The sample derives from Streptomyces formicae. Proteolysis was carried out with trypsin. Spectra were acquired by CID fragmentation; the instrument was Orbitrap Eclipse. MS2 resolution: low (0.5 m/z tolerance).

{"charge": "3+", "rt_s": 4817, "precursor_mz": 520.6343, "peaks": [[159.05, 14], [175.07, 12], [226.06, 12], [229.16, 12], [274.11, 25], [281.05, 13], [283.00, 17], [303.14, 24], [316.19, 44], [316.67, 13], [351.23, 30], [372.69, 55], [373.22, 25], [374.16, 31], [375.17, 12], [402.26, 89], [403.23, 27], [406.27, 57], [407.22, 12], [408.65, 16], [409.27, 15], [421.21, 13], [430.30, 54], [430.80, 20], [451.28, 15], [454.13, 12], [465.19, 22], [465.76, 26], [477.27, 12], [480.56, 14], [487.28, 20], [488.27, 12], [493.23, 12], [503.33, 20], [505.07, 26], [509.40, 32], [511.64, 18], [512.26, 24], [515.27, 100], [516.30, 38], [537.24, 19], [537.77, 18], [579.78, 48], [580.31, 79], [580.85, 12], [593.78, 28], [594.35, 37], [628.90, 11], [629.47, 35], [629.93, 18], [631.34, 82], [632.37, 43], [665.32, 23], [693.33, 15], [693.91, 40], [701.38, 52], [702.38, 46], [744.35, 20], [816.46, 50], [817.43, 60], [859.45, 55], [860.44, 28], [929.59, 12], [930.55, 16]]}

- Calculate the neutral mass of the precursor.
  1558.881 Da, obtained as 3 × (m/z − 1.00728).

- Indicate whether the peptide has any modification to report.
  Yes, report a TMTpro tag on the N-terminus.

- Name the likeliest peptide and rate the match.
  [+304.2071]-TPQIDWIQVR
Match confidence: 0.99
Alternative assignments: none

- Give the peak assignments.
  {"y1": 175.07, "y2": 274.11, "y3": 402.26, "y4": 515.27, "y5": 701.38, "y5++": 351.23, "y6": 816.46, "y6++": 408.65, "y7": 929.59, "y7++": 465.76, "b1": 406.27, "b2": 503.33, "b3": 631.34, "b4": 744.35, "b5": 859.45, "b5++": 430.30, "b7++": 580.31, "b9++": 693.33, "b5-H2O++": 421.21, "immonium W": 159.05, "y3 isotope": 403.23, "b1 isotope": 407.22, "y4 isotope": 516.30, "b3 isotope": 632.37, "b5 isotope": 860.44}